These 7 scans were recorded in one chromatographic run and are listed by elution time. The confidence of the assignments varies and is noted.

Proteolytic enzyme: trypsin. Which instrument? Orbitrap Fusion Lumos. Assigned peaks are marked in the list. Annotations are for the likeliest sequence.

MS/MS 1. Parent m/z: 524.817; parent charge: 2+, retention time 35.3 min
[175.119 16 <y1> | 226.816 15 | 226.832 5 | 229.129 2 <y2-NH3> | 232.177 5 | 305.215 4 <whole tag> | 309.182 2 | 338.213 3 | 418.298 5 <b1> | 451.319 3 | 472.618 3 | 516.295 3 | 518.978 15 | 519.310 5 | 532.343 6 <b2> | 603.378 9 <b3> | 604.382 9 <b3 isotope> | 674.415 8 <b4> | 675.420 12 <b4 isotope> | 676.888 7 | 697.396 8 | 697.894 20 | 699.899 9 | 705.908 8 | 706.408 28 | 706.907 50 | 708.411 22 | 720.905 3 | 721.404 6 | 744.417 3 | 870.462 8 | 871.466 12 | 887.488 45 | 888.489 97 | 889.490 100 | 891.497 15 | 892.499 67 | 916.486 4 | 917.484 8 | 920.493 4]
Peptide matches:
#1 [+304.2071]-LNAAQAR isolated at M+1 [low, 60%]
#2 another sequence or form [low, 40%]

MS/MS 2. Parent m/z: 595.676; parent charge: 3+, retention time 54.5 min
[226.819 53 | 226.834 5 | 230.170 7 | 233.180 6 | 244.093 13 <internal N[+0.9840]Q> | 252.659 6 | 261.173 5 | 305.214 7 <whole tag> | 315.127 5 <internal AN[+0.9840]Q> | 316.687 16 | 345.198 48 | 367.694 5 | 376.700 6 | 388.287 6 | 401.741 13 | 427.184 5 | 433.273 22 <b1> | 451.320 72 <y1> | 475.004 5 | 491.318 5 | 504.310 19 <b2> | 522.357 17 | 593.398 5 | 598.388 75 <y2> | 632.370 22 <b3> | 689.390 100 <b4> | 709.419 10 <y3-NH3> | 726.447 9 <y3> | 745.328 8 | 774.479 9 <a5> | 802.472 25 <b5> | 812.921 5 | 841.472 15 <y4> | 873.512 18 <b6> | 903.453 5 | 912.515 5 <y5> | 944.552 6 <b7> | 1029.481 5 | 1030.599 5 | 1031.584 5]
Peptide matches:
#1 [+304.2071]-QAQGLAAN[+0.9840]QFK[+304.2071] [fairly high, 95%]

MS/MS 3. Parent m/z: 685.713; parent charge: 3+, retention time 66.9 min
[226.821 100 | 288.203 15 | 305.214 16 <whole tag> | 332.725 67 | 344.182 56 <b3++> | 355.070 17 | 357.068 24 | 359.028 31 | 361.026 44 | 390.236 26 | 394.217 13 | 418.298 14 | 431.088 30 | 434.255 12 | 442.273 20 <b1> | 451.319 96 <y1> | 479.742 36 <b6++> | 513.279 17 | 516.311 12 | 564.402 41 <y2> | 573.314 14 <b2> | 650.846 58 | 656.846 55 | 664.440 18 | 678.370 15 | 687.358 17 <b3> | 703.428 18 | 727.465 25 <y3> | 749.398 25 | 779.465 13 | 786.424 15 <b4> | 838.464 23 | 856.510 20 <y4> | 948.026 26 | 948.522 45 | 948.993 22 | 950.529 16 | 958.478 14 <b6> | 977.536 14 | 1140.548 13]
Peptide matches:
#1 [+304.2071]-HMNVN[+0.9840]GIQEYLK[+304.2071] [fairly high, 95%]

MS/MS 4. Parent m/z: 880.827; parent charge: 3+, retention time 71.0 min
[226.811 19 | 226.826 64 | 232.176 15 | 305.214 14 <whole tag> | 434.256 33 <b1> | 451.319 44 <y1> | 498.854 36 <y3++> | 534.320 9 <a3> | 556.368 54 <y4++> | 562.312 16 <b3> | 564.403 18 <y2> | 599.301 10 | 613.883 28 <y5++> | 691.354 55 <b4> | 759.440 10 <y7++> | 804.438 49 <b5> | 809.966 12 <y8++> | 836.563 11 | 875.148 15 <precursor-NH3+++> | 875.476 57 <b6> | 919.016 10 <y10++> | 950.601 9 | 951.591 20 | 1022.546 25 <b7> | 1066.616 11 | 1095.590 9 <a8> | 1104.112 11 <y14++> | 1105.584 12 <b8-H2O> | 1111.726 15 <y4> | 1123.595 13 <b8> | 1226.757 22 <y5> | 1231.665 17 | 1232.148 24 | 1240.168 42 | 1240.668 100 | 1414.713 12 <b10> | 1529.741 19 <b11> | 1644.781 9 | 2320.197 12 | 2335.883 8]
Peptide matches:
#1 [+304.2071]-EGAELAFTYQN[+0.9840]DK[+304.2071]LK[+304.2071] [high, 99%]

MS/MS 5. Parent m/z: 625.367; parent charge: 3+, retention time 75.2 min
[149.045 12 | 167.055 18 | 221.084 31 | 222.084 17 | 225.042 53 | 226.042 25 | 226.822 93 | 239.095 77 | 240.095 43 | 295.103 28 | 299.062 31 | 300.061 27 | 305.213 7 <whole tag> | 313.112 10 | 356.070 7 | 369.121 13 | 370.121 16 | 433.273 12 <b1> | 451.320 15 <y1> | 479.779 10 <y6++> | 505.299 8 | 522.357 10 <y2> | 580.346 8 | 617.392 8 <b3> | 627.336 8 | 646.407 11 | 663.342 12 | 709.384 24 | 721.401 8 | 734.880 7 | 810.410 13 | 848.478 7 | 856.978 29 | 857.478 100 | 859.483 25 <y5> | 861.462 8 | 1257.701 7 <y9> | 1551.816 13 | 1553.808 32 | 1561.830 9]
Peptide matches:
#1 [+304.2071]-QAIVAEVSEVAK[+304.2071] with a sodium ion in place of a proton (+21.982 Da) (unlocalised) [low, 40%]
#2 another sequence or form [low, 60%]

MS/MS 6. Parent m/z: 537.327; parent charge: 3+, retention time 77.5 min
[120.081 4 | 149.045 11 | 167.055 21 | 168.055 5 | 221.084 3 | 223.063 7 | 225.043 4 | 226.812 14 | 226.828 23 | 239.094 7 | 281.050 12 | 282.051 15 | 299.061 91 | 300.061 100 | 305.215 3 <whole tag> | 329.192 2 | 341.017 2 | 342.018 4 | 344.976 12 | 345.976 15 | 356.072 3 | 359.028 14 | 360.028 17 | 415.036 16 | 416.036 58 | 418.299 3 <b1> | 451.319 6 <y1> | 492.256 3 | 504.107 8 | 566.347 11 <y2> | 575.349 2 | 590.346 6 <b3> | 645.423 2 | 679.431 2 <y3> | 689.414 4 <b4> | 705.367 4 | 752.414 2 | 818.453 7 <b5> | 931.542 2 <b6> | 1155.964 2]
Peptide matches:
#1 [+304.2071]-LN[+0.9840]GVELLDK[+304.2071] [fairly high, 90%]

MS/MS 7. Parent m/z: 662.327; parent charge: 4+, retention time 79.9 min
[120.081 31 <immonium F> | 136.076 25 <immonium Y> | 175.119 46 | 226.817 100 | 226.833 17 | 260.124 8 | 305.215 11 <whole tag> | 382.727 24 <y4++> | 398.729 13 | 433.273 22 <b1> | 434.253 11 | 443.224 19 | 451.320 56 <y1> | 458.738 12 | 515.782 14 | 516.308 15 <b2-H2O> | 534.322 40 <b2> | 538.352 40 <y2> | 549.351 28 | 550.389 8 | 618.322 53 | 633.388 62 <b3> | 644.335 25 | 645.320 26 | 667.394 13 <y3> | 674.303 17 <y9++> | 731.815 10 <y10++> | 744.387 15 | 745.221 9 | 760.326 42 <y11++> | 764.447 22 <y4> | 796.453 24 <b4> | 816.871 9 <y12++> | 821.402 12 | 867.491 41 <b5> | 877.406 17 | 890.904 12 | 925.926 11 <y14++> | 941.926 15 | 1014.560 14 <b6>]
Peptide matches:
#1 [+304.2071]-QTVYAFLGDGEMDEPESK[+304.2071] with a sodium ion in place of a proton (+21.982 Da); the site is not settled [fairly high, 90%]